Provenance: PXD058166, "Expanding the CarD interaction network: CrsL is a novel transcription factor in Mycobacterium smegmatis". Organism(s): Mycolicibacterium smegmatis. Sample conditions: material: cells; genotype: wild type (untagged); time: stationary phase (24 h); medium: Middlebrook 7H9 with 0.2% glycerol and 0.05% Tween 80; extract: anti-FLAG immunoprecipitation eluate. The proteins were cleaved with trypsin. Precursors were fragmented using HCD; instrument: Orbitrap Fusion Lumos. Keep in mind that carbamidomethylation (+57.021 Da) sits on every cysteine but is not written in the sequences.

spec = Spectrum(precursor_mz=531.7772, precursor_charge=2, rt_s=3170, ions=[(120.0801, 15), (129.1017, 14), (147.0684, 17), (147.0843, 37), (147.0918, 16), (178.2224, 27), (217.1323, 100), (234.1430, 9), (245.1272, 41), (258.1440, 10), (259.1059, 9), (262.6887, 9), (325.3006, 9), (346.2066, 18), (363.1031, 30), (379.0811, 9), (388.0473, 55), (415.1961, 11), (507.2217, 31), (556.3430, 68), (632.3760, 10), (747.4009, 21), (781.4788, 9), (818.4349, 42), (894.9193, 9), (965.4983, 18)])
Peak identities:
y1-H2O 129.1017
y2 234.1430
y5 632.3760
y6 747.4009
Shortlist: {"DSLDWLVSK": "90%"}
Formula: C48H75N11O16
Mass error: +0.5 ppm
Matched intensity: 8%
Backbone bonds with an ion: 3 of 8
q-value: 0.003
Taxon: Mycolicibacterium smegmatis
Observed mass: 1061.540 Da